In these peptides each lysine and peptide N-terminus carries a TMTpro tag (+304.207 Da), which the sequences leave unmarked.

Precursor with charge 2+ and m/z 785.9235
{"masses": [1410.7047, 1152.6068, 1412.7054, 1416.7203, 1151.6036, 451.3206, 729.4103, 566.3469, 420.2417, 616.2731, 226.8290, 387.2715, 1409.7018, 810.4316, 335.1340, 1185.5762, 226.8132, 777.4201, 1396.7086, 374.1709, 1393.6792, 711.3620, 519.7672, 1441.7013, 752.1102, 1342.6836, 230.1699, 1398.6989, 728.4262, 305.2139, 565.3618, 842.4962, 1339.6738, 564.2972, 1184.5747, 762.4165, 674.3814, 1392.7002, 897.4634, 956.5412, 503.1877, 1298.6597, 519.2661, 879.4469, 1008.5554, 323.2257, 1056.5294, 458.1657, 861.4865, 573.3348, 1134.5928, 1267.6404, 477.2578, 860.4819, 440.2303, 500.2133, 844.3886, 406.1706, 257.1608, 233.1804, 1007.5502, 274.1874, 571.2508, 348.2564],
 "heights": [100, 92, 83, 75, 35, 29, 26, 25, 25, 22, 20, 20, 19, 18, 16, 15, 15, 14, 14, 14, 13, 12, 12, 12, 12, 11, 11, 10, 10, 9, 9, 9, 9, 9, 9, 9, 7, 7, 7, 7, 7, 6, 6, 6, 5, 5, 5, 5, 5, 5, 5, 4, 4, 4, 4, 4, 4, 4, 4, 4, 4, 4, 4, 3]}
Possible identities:
* DGSFVSTGELVR (very strong, 99%)
PTMs: only the fixed ones; Chemical formula: C62[13C]7H112N16[15N]2O23; Calculated mass: 1569.8323 Da; Mass error: +0.1 ppm; Explained intensity: 18%; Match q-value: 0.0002; Organism: Bdellovibrio bacteriovorus; Observed mass: 1569.832 Da; Stretches of unproven order: G8-E9, V11-R12
Explained peaks:
| m/z | ion |
|---|---|
| 257.1608 | y2-NH3 |
| 274.1874 | y2 |
| 305.2139 | whole tag |
| 387.2715 | y3 |
| 420.2417 | b1 |
| 477.2578 | b2 |
| 564.2972 | b3 |
| 573.3348 | y5 |
| 674.3814 | y6 |
| 711.3620 | b4 |
| 810.4316 | b5 |
| 860.4819 | y8 |
| 879.4469 | b6-H2O |
| 897.4634 | b6 |
| 1007.5502 | y9 |
| 1151.6036 | y11 |
| 1184.5747 | b9 |

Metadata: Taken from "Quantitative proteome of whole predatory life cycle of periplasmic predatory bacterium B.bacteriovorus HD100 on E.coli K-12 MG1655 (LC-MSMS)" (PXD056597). The analysed material came from Bdellovibrio bacteriovorus HD100. Conditions of this sample: strain: HD100 and K-12 MG1655; material: cell pellet; genotype: wild type; medium: Ca/HEPES buffer. The protein sample was treated with trypsin for digestion. Mass spectrometer: Orbitrap Fusion Lumos.